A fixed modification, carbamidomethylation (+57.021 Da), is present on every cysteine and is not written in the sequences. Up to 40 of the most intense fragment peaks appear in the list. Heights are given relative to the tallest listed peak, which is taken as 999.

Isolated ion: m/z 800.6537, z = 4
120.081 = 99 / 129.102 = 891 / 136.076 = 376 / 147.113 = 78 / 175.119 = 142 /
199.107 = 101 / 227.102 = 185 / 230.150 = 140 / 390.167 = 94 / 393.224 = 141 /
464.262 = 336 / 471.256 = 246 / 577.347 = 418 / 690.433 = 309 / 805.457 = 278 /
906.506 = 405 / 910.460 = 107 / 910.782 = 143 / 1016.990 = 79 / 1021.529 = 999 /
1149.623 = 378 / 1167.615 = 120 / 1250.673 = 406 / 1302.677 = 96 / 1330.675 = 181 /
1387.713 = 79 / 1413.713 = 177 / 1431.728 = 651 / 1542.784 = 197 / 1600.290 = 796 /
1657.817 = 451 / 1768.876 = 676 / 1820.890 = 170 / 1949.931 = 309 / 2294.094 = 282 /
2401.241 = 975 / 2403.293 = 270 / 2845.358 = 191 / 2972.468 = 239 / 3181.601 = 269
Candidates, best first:
#1 AGVKDYRLTYYTPEYETKDTDILAAFR | confident
Modifications: none; Chemical formula: C146H219N35O46; Theoretical neutral mass: 3198.5873 Da; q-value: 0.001; Observed mass: 3198.586 Da; Stretches of unproven order: A1-V3, K4-D5, Y6-Y10, P13-E14, A25-F26
Assignments: 120.081 is immonium F, 136.076 is immonium Y, 175.119 is y1, 199.107 is internal-TP, 227.102 is internal-PE, 230.150 is internal-TK, 390.167 is internal-PEY, 393.224 is y3, 464.262 is y4, 471.256 is b5, 577.347 is y5, 690.433 is y6, 805.457 is y7, 906.506 is y8, 910.460 is y22+++, 1016.990 is y17++, 1021.529 is y9, 1149.623 is y10, 1167.615 is b10, 1250.673 is y11, 1302.677 is a11, 1330.675 is b11, 1413.713 is b12-H2O, 1431.728 is b12, 1542.784 is y13, 1657.817 is b14, 1768.876 is y15, 1820.890 is b15, 1949.931 is b16, 2294.094 is b19, 2972.468 is y24

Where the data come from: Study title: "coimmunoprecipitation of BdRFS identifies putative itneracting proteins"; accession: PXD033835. The sample was obtained from Brachypodium distachyon. Sample conditions: material: leaf; health: healthy; extract: co-immunoprecipitation eluate, in-gel trypsin digest. Protease used: trypsin. The mass spectrometer was Q Exactive HF. Charge deconvolution was applied to those fragments whose charge was readable.